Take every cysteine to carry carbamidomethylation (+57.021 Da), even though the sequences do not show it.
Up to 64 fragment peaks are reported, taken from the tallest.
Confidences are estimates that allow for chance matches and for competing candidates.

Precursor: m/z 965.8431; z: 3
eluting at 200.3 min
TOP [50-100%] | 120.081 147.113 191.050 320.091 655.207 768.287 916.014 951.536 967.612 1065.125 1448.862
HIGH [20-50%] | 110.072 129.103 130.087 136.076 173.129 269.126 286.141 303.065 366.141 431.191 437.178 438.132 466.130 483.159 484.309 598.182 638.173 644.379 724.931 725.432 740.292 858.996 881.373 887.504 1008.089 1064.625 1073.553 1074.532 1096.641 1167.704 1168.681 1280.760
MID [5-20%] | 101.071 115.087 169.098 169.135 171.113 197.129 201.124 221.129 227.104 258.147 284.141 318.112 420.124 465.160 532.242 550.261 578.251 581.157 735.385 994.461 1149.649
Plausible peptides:
1. [+43.0058]-M[+15.9949]EYDGILIAGGPGNPALAEPLIQNVRK | almost certain, 99%
Modified residues: carbamylation on the N-terminus and oxidation on M1 | Formula: C127H207N35O40S | Monoisotopic mass: 2894.4960 Da | Intensity explained: 73% | Protein: Carbamoyl-phosphate synthase [ammonia], mitochondrial (CPS1, P31327) | Protein positions: 254-280 | Order not shown by the fragments: P12-N14, P15-A16, P20-I22, Q23-R26
Interpreted peaks:
m/z 147.113: y1+
m/z 644.379: y5+
m/z 967.612: y8+
m/z 484.309: y8++
m/z 1096.641: y9+
m/z 1167.704: y10+
m/z 1280.760: y11+
m/z 1448.862: y13+
m/z 724.931: y13++
m/z 858.996: y16++
m/z 887.504: y17++
m/z 916.014: y18++
m/z 951.536: y19++
m/z 1008.089: y20++
m/z 1064.625: y21++
m/z 191.050: b1+
m/z 320.091: b2+
m/z 483.159: b3+
m/z 598.182: b4+
m/z 655.207: b5+
m/z 768.287: b6+
m/z 881.373: b7+
m/z 994.461: b8+
m/z 129.103: y1-H2O+
m/z 130.087: y1-NH3+
m/z 740.292: a6+
m/z 169.098: PA internal
m/z 171.113: GI internal
m/z 227.104: EP internal
m/z 269.126: PGN internal
m/z 286.141: DGI internal
m/z 465.160: EYDG internal
m/z 101.071: Q immonium
m/z 136.076: Y immonium
m/z 725.432: y13++ M+1
m/z 1065.125: y21++ M+1

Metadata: Organism(s): Homo sapiens. Cleaved with trypsin. Fragmented using HCD.